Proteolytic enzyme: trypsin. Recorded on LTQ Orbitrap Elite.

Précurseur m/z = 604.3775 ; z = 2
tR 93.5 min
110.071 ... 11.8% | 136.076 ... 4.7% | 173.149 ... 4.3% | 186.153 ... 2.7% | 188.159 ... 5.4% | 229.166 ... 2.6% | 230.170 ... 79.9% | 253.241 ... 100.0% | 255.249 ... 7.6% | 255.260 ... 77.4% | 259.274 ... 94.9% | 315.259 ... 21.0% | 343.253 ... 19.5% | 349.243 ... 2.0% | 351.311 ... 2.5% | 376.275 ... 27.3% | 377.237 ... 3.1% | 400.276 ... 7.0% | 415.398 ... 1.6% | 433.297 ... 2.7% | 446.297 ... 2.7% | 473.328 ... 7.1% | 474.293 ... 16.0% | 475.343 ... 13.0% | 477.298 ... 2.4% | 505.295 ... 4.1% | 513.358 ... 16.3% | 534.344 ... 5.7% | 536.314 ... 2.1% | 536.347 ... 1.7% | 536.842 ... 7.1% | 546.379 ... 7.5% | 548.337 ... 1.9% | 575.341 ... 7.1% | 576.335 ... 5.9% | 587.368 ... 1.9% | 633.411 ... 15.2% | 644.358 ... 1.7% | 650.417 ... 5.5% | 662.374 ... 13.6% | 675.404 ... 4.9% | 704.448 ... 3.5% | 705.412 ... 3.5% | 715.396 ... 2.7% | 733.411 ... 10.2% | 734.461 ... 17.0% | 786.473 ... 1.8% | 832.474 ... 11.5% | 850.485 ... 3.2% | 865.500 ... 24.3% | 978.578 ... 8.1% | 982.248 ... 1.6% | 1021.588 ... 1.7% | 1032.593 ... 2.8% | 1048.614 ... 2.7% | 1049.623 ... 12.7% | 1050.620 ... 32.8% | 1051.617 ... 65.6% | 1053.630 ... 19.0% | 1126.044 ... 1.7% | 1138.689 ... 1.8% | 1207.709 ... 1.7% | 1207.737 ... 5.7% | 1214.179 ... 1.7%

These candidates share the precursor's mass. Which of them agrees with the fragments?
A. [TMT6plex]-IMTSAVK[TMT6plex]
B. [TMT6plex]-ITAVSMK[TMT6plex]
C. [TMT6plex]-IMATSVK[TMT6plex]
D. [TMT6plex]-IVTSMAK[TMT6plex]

Answer: A

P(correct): 99%
Ions assigned: 376.275 y1, 475.343 y2, 546.379 y3, 633.411 y4, 734.461 y5, 865.500 y6, 343.253 b1, 474.293 b2, 575.341 b3, 662.374 b4, 733.411 b5, 832.474 b6, 644.358 b4-H2O, 715.396 b5-H2O, 315.259 a1, 446.297 a2, 705.412 a5, 230.170 tag ion